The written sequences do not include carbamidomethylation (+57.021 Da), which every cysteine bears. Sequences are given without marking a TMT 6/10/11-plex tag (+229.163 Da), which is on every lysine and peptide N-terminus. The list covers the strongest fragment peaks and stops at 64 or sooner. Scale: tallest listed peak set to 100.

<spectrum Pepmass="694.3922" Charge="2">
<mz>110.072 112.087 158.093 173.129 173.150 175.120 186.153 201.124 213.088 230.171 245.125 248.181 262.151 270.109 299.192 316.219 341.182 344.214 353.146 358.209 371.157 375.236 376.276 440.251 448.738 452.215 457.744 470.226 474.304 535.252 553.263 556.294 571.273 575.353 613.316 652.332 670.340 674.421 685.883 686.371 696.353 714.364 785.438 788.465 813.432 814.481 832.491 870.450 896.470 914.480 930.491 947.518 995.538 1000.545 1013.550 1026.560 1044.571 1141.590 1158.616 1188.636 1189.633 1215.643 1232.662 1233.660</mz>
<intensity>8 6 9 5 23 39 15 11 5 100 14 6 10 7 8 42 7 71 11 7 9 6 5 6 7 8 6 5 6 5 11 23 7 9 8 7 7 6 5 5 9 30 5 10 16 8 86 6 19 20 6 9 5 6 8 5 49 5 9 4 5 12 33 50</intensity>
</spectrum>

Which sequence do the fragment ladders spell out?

A precursor at m/z 694.3922 with charge 2+ means a neutral mass of 1386.770 Da.

The y series is read from the C-terminus and starts from water plus a proton (19.018):
y1 175.120: +156.102 = R
y2 262.151: +87.031 = S
y3 375.236: +113.085 = L/I
y4 474.304: +99.068 = V
y5 575.353: +101.049 = T
y6 674.421: +99.068 = V
y8 832.491: +158.070 = possibly A + S, or G + T
y9 947.518: +115.027 = tentatively D
y10 1044.571: +97.053 = P
The last y ion falls 343.21 short of MH+, which corresponds to N with the terminal +229.16

b-ion series, N-terminus onward, starting at 1.007 (a proton):
b1 344.214: +343.207 = N with the terminal +229.16
b3 556.294: +212.080 = possibly D + P
b4 613.316: +57.022 = G
b5 714.364: +101.048 = T
b6 813.432: +99.068 = V
b7 914.480: +101.048 = T
b8 1013.550: +99.070 = V
Delta mass, final b ion to full peptide (MH+ minus water): 356.22 = a gap of unknown composition

The steps fix NP{115.027}GTVTVLSR, where a mass stands for residues that they leave open. Each L may be isoleucine.

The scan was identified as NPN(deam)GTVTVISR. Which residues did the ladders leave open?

115.027 Da is N(deam), whose residues add up to 115.027.
The whole peptide comes to 1386.767 Da, against 1386.770 measured.

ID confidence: 0.99
Explained peaks:
y1	175.120
y2	262.151
y3	375.236
y4	474.304
y5	575.353
y6	674.421
y8	832.491
y9	947.518
y10	1044.571
b1	344.214
b3	556.294
b4	613.316
b5	714.364
b6	813.432
b7	914.480
b8	1013.550
y1-NH3	158.093
y2-NH3	245.125
y3-NH3	358.209
y8-H2O	814.481
y9-NH3	930.491
y10-H2O	1026.560
b5-H2O	696.353
b7-H2O	896.470
b8-H2O	995.538
a1	316.219
a5	686.371
a6	785.438
precursor-NH3++	685.883
internal TV-CO	173.129
internal TV	201.124
internal PN(deam)	213.088
internal PN(deam)G	270.109
internal PN(deam)GT	371.157
internal PN(deam)GTV	470.226
internal PN(deam)GTVT	571.273
imm R-NH3	112.087
intact tag	230.171